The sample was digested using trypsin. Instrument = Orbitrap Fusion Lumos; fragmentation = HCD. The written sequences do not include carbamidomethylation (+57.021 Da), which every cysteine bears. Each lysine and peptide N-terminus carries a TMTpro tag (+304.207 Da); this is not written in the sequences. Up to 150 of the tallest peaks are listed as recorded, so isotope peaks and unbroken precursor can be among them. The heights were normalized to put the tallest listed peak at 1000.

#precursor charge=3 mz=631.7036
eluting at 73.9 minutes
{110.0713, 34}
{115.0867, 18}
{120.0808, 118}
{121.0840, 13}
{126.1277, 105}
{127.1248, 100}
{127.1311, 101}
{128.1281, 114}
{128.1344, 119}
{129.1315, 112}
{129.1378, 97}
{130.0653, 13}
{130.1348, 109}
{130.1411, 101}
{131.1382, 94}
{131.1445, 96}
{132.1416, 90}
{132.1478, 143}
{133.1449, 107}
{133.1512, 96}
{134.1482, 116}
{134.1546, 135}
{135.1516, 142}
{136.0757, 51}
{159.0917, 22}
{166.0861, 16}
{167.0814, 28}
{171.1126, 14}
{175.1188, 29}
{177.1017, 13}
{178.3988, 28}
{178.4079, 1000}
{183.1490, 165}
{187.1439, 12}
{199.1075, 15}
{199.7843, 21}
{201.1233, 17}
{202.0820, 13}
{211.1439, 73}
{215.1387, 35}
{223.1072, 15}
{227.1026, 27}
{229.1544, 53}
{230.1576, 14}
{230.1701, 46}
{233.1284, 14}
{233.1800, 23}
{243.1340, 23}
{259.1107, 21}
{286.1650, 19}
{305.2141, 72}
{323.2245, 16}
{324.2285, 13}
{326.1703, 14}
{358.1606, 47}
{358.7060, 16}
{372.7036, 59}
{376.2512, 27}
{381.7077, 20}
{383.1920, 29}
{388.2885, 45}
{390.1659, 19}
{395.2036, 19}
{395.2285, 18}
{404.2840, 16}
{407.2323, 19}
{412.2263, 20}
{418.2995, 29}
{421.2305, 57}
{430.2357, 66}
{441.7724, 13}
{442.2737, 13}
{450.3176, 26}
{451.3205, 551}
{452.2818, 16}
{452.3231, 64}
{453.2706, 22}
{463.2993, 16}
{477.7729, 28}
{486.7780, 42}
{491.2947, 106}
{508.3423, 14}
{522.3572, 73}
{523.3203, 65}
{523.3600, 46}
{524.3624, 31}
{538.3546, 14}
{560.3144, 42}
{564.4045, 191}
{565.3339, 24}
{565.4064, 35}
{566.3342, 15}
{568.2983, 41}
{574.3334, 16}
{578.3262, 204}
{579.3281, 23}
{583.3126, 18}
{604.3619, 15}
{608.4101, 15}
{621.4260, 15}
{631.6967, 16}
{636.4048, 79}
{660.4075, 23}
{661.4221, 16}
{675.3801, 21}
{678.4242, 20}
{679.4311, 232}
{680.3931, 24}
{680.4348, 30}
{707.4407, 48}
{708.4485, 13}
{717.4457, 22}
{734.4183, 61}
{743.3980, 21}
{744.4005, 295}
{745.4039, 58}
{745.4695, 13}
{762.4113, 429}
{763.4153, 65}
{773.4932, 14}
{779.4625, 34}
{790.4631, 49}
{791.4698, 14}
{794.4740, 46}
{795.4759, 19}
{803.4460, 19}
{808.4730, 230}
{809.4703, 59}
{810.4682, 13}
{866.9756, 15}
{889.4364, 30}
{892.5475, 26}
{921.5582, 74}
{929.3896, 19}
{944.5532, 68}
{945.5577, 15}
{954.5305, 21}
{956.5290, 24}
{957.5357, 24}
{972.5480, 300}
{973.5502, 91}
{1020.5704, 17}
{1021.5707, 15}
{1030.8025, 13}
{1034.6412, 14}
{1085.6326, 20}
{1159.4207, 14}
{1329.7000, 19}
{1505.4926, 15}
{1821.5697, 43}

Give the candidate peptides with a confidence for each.
WSPSPLIEDLK
Probability correct: 99%

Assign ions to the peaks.
* 126.1277 = reporter ion
* 127.1248 = reporter ion
* 127.1311 = reporter ion
* 128.1281 = reporter ion
* 128.1344 = reporter ion
* 129.1315 = reporter ion
* 129.1378 = reporter ion
* 130.1348 = reporter ion
* 130.1411 = reporter ion
* 131.1382 = reporter ion
* 131.1445 = reporter ion
* 132.1416 = reporter ion
* 132.1478 = reporter ion
* 133.1449 = reporter ion
* 133.1512 = reporter ion
* 134.1482 = reporter ion
* 134.1546 = reporter ion
* 135.1516 = reporter ion
* 159.0917 = imm W
* 183.1490 = PL-CO internal
* 211.1439 = PL internal
* 215.1387 = IE-CO internal
* 243.1340 = IE internal
* 305.2141 = intact tag
* 324.2285 = PLI internal
* 358.1606 = IED internal
* 395.2285 = PSPL internal
* 451.3205 = y1
* 452.2818 = y5-H2O 2+
* 452.3231 = y1 13C
* 453.2706 = PLIE internal
* 463.2993 = a1
* 491.2947 = b1
* 560.3144 = b2-H2O
* 564.4045 = y2
* 565.4064 = y2 13C
* 568.2983 = PLIED internal
* 578.3262 = b2
* 579.3281 = b2 13C
* 661.4221 = y3-H2O
* 675.3801 = b3
* 679.4311 = y3
* 680.4348 = y3 13C
* 734.4183 = a4
* 744.4005 = b4-H2O
* 745.4039 = b4-H2O 13C
* 762.4113 = b4
* 763.4153 = b4 13C
* 790.4631 = y4-H2O
* 791.4698 = y4-H2O 13C
* 808.4730 = y4
* 809.4703 = y4 13C
* 810.4682 = y4 13C2
* 921.5582 = y5
* 944.5532 = a6
* 945.5577 = a6 13C
* 954.5305 = b6-H2O
* 972.5480 = b6
* 973.5502 = b6 13C
* 1034.6412 = y6
* 1085.6326 = b7
* 1329.7000 = b9

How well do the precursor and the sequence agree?
The mass error is -0.8 ppm, as the calculated m/z is 631.7041.

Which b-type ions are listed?
b1, b2, b3, b4, b6, b7 and b9.

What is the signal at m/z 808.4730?
The peak at m/z 808.4730 is y4: the last 4 residues (EDLK), charge 1+.